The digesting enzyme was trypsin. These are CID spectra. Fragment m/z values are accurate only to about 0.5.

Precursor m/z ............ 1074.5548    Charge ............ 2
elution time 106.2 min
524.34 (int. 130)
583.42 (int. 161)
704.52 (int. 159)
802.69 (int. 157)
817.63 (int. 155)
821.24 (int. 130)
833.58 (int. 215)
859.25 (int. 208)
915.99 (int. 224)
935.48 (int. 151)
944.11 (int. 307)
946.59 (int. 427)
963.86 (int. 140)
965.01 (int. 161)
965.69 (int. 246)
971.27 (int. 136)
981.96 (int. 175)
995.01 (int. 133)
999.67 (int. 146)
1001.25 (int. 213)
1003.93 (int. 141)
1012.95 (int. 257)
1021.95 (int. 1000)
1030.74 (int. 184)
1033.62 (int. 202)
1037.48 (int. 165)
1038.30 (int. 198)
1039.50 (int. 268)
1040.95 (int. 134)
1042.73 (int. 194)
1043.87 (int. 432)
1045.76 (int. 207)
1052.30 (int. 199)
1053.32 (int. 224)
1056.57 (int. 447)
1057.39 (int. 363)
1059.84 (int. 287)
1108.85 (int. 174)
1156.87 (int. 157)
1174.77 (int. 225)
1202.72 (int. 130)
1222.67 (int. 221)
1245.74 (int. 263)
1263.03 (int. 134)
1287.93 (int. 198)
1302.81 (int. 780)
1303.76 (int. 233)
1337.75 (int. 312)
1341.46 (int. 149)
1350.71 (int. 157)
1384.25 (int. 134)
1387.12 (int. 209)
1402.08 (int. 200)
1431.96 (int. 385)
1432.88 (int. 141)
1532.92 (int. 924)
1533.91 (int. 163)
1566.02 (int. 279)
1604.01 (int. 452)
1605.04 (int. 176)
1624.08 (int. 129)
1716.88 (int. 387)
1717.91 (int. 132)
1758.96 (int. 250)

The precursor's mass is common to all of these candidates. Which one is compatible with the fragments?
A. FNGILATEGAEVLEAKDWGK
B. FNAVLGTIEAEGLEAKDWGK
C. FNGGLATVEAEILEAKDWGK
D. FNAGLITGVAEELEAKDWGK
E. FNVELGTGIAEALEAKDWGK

It is A, FNGILATEGAEVLEAKDWGK. Matched ions (b and y): 18 for A, 12 for B, 9 for C, 9 for D and 7 for E.

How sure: 0.99
Marked peaks:
704.52: y6
833.58: y7
946.59: y8
1045.76: y9
1174.77: y10
1245.74: y11
1302.81: y12
1431.96: y13
1532.92: y14
1604.01: y15
802.69: y15++
1716.88: y16
859.25: y16++
944.11: y18++
1001.25: y19++
1202.72: b12
1758.96: b17
1303.76: y12 13C
1432.88: y13 13C
1533.91: y14 13C
1605.04: y15 13C
1717.91: y16 13C